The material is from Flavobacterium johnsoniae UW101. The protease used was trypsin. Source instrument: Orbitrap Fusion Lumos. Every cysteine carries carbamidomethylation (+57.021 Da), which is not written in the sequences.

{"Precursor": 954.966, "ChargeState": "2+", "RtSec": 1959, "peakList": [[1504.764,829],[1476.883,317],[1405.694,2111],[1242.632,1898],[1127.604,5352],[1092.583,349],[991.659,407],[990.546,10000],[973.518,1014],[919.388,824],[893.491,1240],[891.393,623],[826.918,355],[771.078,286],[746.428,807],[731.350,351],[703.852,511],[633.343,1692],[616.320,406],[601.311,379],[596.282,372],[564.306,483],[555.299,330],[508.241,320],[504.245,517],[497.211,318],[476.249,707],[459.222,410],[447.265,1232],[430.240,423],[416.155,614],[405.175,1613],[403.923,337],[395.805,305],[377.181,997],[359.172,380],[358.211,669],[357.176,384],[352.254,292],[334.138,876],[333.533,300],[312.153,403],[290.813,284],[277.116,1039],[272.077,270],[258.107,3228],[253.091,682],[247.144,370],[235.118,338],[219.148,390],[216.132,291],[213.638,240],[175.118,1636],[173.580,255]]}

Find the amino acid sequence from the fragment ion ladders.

Since the precursor at m/z 954.966 has charge 2+, its neutral mass is 1907.917 Da.

We read the y series from the C-terminus, starting from water plus a proton (19.018):
y1 175.118: +156.100 = R
y? 447.265: +272.147 = a gap, not read here
y? 633.343: +186.078 = W
y? 746.428: +113.085 = L/I
y? 893.491: +147.063 = F
y? 990.546: +97.055 = P
y? 1127.604: +137.058 = H
y? 1242.632: +115.028 = D
y? 1405.694: +163.062 = Y
y? 1504.764: +99.070 = V
Subtract the last y ion from the whole peptide (MH+): 404.16 = a gap, not read here

Start at 1.007 (a proton) and follow the b series from the N-terminus:
b? 258.107: +257.100 = tentatively A + W, or C(+57.02) + P, or E + Q, order unknown
b? 405.175: +147.068 = F
b? 504.245: +99.070 = V
b? 919.388: +415.143 = a gap, not read here

Result: [257.100 Da]FVYDHPFLW[272.147 Da]R, incomplete where a mass is shown. Leu and Ile weigh the same, so both are written L.

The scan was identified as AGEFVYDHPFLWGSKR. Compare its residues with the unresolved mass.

257.100 = AGE (calculated 257.101)
272.147 = GSK (calculated 272.148)
Calculated mass 1907.932 Da; observed 1907.917 Da.

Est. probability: 99%
Peak identities: 175.118 y1, 447.265 y4, 633.343 y5, 746.428 y6, 893.491 y7, 990.546 y8, 1127.604 y9, 564.306 y9^2+, 1242.632 y10, 1405.694 y11, 1504.764 y12, 258.107 b3, 405.175 b4, 504.245 b5, 919.388 b8, 430.240 y4-17, 616.320 y5-17, 973.518 y8-17, 555.299 y9-18^2+, 377.181 a4, 476.249 a5, 891.393 a8, 216.132 internal-SK, 219.148 internal-FV-28, 235.118 internal-HP, 247.144 internal-FV, 253.091 internal-DH, 277.116 internal-EF, 334.138 internal-GEF, 358.211 internal-PFL, 416.155 internal-YDH, 497.211 internal-DHPF, 601.311 internal-PFLWG